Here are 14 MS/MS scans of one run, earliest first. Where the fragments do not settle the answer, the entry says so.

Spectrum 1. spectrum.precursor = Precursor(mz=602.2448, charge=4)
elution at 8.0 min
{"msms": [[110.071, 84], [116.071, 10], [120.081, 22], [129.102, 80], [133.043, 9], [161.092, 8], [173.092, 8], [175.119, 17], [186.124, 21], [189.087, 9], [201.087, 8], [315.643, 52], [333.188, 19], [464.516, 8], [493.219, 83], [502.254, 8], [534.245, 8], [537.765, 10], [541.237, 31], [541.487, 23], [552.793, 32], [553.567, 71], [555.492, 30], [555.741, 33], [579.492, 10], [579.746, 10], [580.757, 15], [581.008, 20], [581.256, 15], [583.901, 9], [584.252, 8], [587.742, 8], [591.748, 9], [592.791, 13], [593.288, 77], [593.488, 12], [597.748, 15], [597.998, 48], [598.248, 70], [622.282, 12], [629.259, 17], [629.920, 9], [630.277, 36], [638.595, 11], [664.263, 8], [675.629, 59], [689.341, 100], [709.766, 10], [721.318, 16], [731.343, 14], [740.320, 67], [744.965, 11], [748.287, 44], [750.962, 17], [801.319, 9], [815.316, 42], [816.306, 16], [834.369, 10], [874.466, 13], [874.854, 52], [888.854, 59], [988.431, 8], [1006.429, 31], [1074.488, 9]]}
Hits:
- GVC(cam)C(cam)RDGRHC(cam)C(cam)PGGFHC(cam)SAR (prob. 90%)
Formula: C92H144N38O29S5
Theoretical neutral mass: 2404.9565 Da
Matched intensity: 39%
Taxon: Mus musculus
Order taken from the database: G1-D6, G7-C11, P12-G13, S18-A19
Peak assignments: 110.07 -> imm. H; 493.22 -> y(4); 129.10 -> a(2); 553.57 -> y(14)³⁺; 888.85 -> b(15)²⁺; 315.64 -> y(5)²⁺; 748.29 -> b(6); 815.32 -> b(14)²⁺; 630.28 -> y(5); 120.08 -> imm. F; 333.19 -> y(3); 175.12 -> y(1); 597.75 -> parent-H2O⁴⁺; 638.60 -> b(16)³⁺; 709.77 -> b(11)²⁺; 834.37 -> y(7); 133.04 -> imm. C(cam)

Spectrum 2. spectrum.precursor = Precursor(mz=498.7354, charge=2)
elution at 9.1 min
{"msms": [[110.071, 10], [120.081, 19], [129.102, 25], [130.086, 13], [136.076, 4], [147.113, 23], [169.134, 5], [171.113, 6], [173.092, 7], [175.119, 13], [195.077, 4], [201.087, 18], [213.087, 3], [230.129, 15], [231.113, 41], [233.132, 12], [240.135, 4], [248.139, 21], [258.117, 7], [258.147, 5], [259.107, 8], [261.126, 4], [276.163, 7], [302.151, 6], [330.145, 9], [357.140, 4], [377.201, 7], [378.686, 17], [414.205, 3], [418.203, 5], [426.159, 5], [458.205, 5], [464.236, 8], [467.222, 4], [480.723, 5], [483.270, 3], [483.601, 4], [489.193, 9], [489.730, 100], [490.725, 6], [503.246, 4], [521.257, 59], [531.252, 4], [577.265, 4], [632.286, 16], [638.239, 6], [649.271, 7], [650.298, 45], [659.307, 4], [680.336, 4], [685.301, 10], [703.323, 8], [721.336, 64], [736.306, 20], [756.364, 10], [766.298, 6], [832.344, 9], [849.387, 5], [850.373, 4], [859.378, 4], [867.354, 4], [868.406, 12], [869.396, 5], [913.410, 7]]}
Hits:
- QFAEGSTEK (prob. 99%)
Formula: C42H65N11O17
Theoretical neutral mass: 995.4560 Da
Matched intensity: 61%
Taxon: Mus musculus
Order taken from the database: T7-E8
Peak assignments: 489.73 -> parent-H2O²⁺; 721.34 -> y(7); 521.26 -> y(5); 650.30 -> y(6); 129.10 -> y(1)-H2O; 147.11 -> y(1); 248.14 -> a(2); 120.08 -> imm. F; 201.09 -> AE internal; 632.29 -> y(6)-H2O; 130.09 -> y(1)-NH3; 868.41 -> y(8); 330.15 -> b(3)-NH3; 832.34 -> b(8)-H2O; 703.32 -> y(7)-H2O; 259.11 -> b(2)-NH3; 464.24 -> y(4); 377.20 -> y(3); 173.09 -> AE-CO internal; 458.21 -> b(4)-H2O; 258.15 -> y(2)-H2O; 503.25 -> y(5)-H2O

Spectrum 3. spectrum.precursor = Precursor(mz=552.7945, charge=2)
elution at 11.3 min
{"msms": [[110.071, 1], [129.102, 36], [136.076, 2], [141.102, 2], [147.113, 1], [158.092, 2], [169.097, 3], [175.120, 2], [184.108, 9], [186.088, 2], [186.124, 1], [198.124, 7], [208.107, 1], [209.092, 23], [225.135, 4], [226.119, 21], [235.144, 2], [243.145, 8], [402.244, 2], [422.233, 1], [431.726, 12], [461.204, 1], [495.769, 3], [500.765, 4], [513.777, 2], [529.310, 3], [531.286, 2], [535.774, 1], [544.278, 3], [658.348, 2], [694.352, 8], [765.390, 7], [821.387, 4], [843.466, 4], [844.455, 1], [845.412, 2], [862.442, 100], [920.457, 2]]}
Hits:
- NKPAYEINR (prob. 99%)
Formula: C48H77N15O15
Theoretical neutral mass: 1103.5724 Da
Matched intensity: 63%
Taxon: Mus musculus
Order taken from the database: I7-N8
Peak assignments: 862.44 -> y(7); 226.12 -> b(2)-NH3; 431.73 -> y(7)²⁺; 694.35 -> y(5); 243.15 -> b(2); 765.39 -> y(6); 225.14 -> b(2)-H2O; 544.28 -> parent-NH3²⁺; 169.10 -> PA internal; 495.77 -> y(8)²⁺; 158.09 -> y(1)-NH3; 175.12 -> y(1); 845.41 -> y(7)-NH3; 141.10 -> PA-CO internal; 136.08 -> imm. Y; 531.29 -> y(4); 402.24 -> y(3); 461.20 -> PAYE internal

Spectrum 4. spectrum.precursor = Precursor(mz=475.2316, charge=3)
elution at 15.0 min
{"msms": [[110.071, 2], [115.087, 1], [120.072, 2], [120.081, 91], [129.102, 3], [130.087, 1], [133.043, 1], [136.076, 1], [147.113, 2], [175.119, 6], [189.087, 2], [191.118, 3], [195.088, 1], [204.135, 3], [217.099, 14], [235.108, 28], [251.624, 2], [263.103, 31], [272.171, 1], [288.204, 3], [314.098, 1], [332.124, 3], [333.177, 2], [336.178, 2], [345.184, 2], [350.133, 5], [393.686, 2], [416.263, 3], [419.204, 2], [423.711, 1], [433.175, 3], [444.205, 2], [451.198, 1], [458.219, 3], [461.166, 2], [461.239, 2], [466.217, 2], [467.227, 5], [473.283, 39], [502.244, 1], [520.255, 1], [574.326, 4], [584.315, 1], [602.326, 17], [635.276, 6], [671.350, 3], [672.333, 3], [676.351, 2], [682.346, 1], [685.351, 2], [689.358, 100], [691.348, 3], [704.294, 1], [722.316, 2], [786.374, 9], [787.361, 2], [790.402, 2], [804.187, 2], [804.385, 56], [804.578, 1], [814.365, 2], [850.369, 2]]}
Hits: none found
A peptide near this m/z would explain some peaks: FDSEGQLR (2+), giving 175.12 -> y(1); 263.10 -> b(2); 288.20 -> y(2); 350.13 -> b(3); 416.26 -> y(3); 473.28 -> y(4); 602.33 -> y(5); 689.36 -> y(6); 804.39 -> y(7)

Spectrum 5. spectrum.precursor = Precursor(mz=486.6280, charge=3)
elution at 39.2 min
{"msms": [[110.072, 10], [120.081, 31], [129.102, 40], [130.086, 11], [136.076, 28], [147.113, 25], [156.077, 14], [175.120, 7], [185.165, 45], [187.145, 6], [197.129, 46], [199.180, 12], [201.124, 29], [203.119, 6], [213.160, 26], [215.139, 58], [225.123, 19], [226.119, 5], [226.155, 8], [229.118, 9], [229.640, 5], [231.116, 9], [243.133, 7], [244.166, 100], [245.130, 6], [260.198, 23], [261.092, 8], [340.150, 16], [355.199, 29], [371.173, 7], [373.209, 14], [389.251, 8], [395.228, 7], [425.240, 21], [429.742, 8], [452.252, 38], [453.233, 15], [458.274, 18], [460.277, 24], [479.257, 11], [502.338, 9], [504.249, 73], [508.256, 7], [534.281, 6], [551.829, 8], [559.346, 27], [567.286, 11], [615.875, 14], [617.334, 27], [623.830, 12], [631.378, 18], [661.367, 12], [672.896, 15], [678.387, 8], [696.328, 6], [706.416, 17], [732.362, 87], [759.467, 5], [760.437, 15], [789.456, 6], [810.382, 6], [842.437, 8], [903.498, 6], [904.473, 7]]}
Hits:
- LNKTELKELLTR (prob. 90%)
Formula: C64H116N18O20
Theoretical neutral mass: 1456.8613 Da
Matched intensity: 7%
Taxon: Mus musculus
Order taken from the database: T4-L6, L10-T11
Peak assignments: 631.38 -> y(5); 672.90 -> y(11)²⁺; 615.88 -> y(10)²⁺; 502.34 -> y(4); 551.83 -> y(9)²⁺; 389.25 -> y(3); 175.12 -> y(1); 759.47 -> y(6)

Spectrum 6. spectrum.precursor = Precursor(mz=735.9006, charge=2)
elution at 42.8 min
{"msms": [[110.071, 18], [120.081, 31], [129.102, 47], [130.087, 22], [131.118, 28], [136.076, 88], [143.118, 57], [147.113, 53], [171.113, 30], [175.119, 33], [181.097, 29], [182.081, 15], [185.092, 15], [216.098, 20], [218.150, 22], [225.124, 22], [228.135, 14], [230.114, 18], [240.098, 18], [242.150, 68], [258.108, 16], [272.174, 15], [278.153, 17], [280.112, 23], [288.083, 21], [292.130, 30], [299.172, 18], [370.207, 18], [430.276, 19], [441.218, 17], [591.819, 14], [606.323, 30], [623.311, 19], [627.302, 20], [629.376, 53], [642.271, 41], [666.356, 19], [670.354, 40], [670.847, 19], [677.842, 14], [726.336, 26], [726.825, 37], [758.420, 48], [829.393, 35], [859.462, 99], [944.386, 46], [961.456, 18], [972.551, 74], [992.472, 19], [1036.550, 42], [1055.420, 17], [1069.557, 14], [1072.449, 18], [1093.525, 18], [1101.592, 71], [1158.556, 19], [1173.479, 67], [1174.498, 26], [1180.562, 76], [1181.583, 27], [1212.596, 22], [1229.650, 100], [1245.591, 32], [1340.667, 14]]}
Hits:
- LQQELTEAQAALR (prob. 99%)
Formula: C62H107N19O22
Theoretical neutral mass: 1469.7838 Da
Matched intensity: 34%
Taxon: Mus musculus
Order taken from the database: L1-Q2, A8-Q9, A10-L12
Peak assignments: 1229.65 -> y(11); 859.46 -> y(8); 972.55 -> y(9); 1101.59 -> y(10); 242.15 -> b(2); 629.38 -> y(6); 758.42 -> y(7); 670.35 -> y(12)-H2O²⁺; 175.12 -> y(1); 606.32 -> y(11)-H2O²⁺; 225.12 -> b(2)-NH3; 670.85 -> y(12)-NH3²⁺; 430.28 -> y(4); 370.21 -> b(3); 1340.67 -> y(12)-NH3

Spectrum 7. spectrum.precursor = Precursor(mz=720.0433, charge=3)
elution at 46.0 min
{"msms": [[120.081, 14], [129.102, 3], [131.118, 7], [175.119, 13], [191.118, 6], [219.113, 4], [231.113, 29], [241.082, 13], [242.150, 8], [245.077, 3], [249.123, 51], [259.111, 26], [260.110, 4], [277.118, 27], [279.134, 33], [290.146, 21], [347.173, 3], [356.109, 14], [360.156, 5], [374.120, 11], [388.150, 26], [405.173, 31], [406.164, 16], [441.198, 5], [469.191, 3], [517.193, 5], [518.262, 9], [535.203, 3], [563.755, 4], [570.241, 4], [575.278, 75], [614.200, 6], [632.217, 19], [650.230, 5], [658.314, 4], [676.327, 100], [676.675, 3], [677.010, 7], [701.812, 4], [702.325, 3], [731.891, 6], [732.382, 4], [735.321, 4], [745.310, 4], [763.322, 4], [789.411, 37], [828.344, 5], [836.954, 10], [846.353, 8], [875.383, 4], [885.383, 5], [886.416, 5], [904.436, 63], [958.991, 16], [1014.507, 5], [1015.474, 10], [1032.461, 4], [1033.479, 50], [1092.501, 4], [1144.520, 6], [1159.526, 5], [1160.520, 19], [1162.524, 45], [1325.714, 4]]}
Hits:
- LQDEPIHGEQLDSHVSLLK (prob. 60%)
Peak assignments: 958.99 -> y(17)²⁺; 836.95 -> y(15)²⁺; 242.15 -> b(2); 731.89 -> y(13)²⁺; 1014.51 -> y(18)-NH3²⁺; 1325.71 -> y(12); 469.19 -> b(4)-NH3; 129.10 -> y(1)-H2O

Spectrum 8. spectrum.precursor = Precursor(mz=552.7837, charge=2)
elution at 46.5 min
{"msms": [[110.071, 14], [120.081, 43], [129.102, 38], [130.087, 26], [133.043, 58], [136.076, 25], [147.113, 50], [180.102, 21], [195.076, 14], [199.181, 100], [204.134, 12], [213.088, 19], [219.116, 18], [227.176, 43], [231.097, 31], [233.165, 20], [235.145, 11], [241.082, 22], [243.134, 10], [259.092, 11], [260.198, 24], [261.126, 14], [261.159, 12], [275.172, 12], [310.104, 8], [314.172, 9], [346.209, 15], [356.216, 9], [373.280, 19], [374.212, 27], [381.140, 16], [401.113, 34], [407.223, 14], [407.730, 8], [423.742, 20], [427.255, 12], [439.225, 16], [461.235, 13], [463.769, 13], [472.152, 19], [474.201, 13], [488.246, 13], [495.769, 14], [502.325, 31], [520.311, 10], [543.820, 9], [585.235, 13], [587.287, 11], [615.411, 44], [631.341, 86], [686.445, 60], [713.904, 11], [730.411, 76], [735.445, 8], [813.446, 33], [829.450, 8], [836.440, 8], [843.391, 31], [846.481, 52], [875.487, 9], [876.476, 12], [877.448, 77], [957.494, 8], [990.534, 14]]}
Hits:
- EEC(cam)ALEIIK (prob. 99%)
Formula: C47H81N11O17S
Theoretical neutral mass: 1103.5533 Da
Matched intensity: 39%
Taxon: Mus musculus
Order taken from the database: none
Peak assignments: 686.45 -> y(6); 133.04 -> imm. C(cam); 846.48 -> y(7); 147.11 -> y(1); 615.41 -> y(5); 129.10 -> y(1)-H2O; 401.11 -> b(3)-H2O; 231.10 -> a(2); 502.33 -> y(4); 130.09 -> y(1)-NH3; 260.20 -> y(2); 241.08 -> b(2)-H2O; 423.74 -> y(7)²⁺; 373.28 -> y(3); 472.15 -> b(4)-H2O; 474.20 -> EC(cam)AL internal; 585.24 -> b(5)-H2O; 427.26 -> ALEI internal; 259.09 -> b(2); 356.22 -> LEI internal; 314.17 -> ALE internal; 829.45 -> y(7)-NH3

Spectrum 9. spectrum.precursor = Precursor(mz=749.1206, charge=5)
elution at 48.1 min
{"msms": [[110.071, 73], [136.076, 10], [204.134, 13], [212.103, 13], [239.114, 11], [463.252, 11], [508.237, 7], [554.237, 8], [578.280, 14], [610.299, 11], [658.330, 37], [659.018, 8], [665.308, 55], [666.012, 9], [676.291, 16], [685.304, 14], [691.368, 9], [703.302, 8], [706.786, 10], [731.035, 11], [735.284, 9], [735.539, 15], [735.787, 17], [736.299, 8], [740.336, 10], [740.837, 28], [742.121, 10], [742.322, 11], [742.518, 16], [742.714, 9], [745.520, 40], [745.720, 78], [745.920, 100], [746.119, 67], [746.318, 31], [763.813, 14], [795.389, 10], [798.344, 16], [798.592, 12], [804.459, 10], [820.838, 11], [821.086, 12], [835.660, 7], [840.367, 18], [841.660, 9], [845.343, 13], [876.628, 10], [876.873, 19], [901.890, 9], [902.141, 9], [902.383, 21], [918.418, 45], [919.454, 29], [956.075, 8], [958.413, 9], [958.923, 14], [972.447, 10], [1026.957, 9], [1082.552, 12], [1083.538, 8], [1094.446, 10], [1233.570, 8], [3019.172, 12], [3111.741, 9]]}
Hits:
- HTWEWHSC(cam)HQHYHSMDEFSHYDLLDASTGK (prob. 90%)
Formula: C165H221N47O51S2
Theoretical neutral mass: 3740.5586 Da
Matched intensity: 49%
Taxon: Mus musculus
Order taken from the database: H1-T2, W3-E4, W5-H11, S14-S19, Y21-D22, A26-T28, G29-K30
Peak assignments: 745.92 -> parent-NH3⁵⁺ iso1; 745.72 -> parent-NH3⁵⁺; 110.07 -> imm. H; 746.12 -> parent-NH3⁵⁺ iso2; 745.52 -> parent-H2O⁵⁺; 746.32 -> parent-NH3⁵⁺ iso3; 840.37 -> y(15)-H2O²⁺; 763.81 -> b(11)²⁺; 958.92 -> y(17)²⁺ iso1; 578.28 -> y(6); 845.34 -> b(12)²⁺; 204.13 -> y(2); 1082.55 -> y(10); 463.25 -> y(5); 239.11 -> b(2); 610.30 -> y(11)²⁺; 136.08 -> imm. Y; 804.46 -> y(8); 691.37 -> y(7); 1026.96 -> y(18)²⁺; 958.41 -> y(17)²⁺; 841.66 -> b(19)³⁺; 554.24 -> b(4)

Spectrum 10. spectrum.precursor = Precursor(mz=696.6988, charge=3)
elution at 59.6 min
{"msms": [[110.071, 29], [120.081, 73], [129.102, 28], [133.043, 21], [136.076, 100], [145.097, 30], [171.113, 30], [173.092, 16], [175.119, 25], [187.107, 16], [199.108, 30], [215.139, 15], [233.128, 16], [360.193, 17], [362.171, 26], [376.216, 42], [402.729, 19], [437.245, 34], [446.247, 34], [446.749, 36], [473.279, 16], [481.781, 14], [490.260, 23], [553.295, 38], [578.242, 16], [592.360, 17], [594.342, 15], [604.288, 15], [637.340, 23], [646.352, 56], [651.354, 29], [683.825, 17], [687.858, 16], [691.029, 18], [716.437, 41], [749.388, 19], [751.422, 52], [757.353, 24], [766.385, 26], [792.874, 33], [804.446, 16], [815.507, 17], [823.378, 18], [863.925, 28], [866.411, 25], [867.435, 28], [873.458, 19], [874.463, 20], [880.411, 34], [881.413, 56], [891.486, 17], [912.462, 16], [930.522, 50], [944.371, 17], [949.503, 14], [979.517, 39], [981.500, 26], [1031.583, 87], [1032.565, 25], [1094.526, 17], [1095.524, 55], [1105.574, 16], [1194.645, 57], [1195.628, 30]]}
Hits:
- EITHLLC(cam)IEPMPHSAIAR (prob. 60%)
Peak assignments: 751.42 -> y(7); 376.22 -> y(7)²⁺; 979.52 -> y(9); 110.07 -> imm. H; 867.44 -> b(7); 175.12 -> y(1); 637.34 -> y(6)-NH3; 490.26 -> y(9)²⁺; 133.04 -> imm. C(cam); 691.03 -> parent-NH3³⁺; 215.14 -> a(2)

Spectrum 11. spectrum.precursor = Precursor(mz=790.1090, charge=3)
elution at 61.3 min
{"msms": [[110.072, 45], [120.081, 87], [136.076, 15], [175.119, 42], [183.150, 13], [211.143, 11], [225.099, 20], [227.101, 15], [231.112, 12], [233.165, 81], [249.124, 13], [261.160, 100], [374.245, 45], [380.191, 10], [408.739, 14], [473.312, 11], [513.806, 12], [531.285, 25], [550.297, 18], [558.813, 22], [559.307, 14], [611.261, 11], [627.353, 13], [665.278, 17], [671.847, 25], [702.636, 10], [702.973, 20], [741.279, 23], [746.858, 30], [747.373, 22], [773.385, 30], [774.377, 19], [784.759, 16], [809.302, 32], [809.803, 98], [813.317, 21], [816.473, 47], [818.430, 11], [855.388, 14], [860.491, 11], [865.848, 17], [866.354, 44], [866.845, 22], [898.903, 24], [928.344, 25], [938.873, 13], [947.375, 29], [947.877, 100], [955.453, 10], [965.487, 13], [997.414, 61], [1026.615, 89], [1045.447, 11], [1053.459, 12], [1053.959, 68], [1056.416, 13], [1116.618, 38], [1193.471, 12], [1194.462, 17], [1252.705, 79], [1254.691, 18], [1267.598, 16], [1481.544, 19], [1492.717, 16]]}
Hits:
- HSTPKPLVQQPEPLPVQVAFR (prob. 90%)
Formula: C109H174N30O29
Theoretical neutral mass: 2367.3063 Da
Matched intensity: 28%
Taxon: Mus musculus
Order taken from the database: H1-S2, T3-V8, P11-E12, P13-L14, P15-F20
Peak assignments: 1026.62 -> y(9); 120.08 -> imm. F; 1252.71 -> y(11); 816.47 -> y(7); 110.07 -> imm. H; 175.12 -> y(1); 1116.62 -> b(10); 558.81 -> b(10)²⁺; 225.10 -> b(2); 550.30 -> b(10)-NH3²⁺; 408.74 -> y(7)²⁺; 513.81 -> y(9)²⁺; 860.49 -> b(8)
Looks chimeric with: FLLVYLHGDDHQDSDEFC(cam)R (3+), giving 261.16 -> b(2); 374.25 -> b(3); 473.31 -> b(4); 611.26 -> y(4); 813.32 -> y(6); 928.34 -> y(7); 1193.47 -> y(9)

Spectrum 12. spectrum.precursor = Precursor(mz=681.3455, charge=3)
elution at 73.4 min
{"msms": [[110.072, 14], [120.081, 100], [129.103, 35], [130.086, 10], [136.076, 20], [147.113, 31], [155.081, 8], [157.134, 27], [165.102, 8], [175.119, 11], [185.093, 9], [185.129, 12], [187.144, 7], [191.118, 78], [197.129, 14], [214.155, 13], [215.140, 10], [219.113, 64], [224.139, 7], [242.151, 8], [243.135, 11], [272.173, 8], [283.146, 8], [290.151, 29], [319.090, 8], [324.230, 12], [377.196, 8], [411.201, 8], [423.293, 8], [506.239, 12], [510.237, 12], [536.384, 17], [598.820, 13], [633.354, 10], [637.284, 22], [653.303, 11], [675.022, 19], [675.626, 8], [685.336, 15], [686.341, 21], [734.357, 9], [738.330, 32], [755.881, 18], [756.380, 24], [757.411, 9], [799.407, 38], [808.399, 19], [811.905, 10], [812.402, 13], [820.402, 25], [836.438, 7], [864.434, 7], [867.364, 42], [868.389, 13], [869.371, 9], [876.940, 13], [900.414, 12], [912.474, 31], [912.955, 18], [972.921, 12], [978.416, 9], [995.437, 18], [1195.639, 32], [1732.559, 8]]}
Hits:
- AFAIESNNPWLHEC(cam)LIK (prob. 99%)
Formula: C93H140N24O26S
Theoretical neutral mass: 2041.0091 Da
Matched intensity: 52%
Taxon: Mus musculus
Order taken from the database: A1-F2, S6-N8, P9-L11, H12-C14
Peak assignments: 120.08 -> imm. F; 191.12 -> a(2); 219.11 -> b(2); 799.41 -> y(6); 129.10 -> y(1)-H2O; 1195.64 -> y(9); 147.11 -> y(1); 912.47 -> y(15)²⁺; 290.15 -> b(3); 157.13 -> AI-CO internal; 820.40 -> y(13)²⁺; 756.38 -> y(12)²⁺ iso1; 755.88 -> y(12)²⁺; 110.07 -> imm. H; 876.94 -> y(14)²⁺; 185.13 -> AI internal; 243.14 -> IE internal; 215.14 -> IE-CO internal; 130.09 -> y(1)-NH3; 187.14 -> y(3)²⁺

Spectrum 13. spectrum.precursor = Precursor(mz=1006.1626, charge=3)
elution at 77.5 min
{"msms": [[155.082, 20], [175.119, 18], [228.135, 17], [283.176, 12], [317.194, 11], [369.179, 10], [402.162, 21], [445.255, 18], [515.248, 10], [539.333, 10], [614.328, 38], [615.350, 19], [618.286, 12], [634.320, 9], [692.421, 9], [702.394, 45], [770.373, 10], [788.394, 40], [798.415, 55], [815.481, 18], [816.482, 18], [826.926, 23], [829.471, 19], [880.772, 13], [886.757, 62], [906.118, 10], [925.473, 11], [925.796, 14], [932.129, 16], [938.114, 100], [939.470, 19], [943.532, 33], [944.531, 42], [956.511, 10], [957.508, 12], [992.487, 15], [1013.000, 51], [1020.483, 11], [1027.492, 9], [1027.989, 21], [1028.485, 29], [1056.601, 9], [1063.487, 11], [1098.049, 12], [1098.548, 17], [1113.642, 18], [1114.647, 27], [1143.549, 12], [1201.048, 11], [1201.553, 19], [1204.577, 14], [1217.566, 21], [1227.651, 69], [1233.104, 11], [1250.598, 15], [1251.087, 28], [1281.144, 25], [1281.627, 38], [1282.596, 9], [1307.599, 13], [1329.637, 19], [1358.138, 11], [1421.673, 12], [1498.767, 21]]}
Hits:
- GFPGPPGPDGLPGSMGPP(ox)GTPSVDHGFLVTR (prob. 90%)
Formula: C135H202N36O41S
Theoretical neutral mass: 3015.4549 Da
Matched intensity: 25%
Taxon: Mus musculus
Order taken from the database: G1-D9, G10-L11, P12-M15, P18-T20, P21-D24, H25-T30
Peak assignments: 1227.65 -> y(11); 798.42 -> y(15)²⁺; 1013.00 -> y(20)²⁺; 614.33 -> y(11)²⁺; 826.93 -> y(16)²⁺; 1498.77 -> y(14); 829.47 -> y(7); 175.12 -> y(1); 1098.55 -> y(22)²⁺ iso1; 992.49 -> b(11); 1098.05 -> y(22)²⁺; 369.18 -> PP(ox)GT internal
Looks chimeric with: VQNTSLEAIVQNASSDNQGIQLSAVQAAR (3+), giving 228.14 -> b(2); 317.19 -> y(3); 445.26 -> y(4); 702.39 -> y(7); 815.48 -> y(8); 943.53 -> y(9); 956.51 -> b(9); 1113.64 -> y(11)

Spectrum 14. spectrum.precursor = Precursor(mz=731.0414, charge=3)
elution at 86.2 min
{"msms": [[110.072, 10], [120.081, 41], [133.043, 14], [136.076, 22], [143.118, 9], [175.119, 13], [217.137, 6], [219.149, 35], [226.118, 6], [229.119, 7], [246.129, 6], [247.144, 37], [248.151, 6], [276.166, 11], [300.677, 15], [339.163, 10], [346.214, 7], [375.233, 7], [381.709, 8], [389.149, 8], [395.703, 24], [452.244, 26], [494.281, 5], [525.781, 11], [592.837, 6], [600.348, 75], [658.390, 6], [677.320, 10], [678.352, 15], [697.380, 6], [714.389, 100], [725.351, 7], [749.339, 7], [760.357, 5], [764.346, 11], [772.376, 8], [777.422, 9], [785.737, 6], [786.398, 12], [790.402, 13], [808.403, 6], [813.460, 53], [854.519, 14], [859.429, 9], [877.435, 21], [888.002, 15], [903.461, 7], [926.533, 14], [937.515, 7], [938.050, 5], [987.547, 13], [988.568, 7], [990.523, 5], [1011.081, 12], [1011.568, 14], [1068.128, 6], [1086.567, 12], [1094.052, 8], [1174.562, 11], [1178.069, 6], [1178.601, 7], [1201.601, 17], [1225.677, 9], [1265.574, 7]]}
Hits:
- VFVSTDDLLDC(cam)LVNPQVTR (prob. 99%)
Formula: C95H155N25O32S
Theoretical neutral mass: 2190.0991 Da
Matched intensity: 57%
Taxon: Mus musculus
Order taken from the database: V1-F2, S4-D7, P15-Q16
Peak assignments: 714.39 -> y(6); 600.35 -> y(5); 813.46 -> y(7); 120.08 -> imm. F; 247.14 -> b(2); 219.15 -> a(2); 877.44 -> b(8); 1201.60 -> y(10); 300.68 -> y(5)²⁺; 926.53 -> y(8); 133.04 -> imm. C(cam); 175.12 -> y(1); 1086.57 -> y(9); 764.35 -> b(7); 276.17 -> y(2); 859.43 -> b(8)-H2O; 389.15 -> LDC(cam) internal; 375.23 -> y(3); 346.21 -> b(3); 229.12 -> DL internal; 1265.57 -> b(11); 226.12 -> PQ internal; 990.52 -> b(9)

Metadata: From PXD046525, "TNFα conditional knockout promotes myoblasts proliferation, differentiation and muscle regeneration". Sample organism: Mus musculus. Nuclear/cytoplasmic protein kit extraction, sonication, acetone precipitation, trypsin digestion, DTT/IAA; nanoLC (EASY-nLC 1200, 25 cm C18, 90 min gradient) on Orbitrap Exploris 480 with FAIMS (-45/-65 V), DDA top-25 HCD. Sample conditions: material: primary myoblasts; genotype: floxed control (Tnf flox); time: 2 days differentiation; extract: cytoplasmic protein fraction. The proteins had been digested by trypsin. Instrument: Orbitrap Exploris 480; fragmentation: HCD.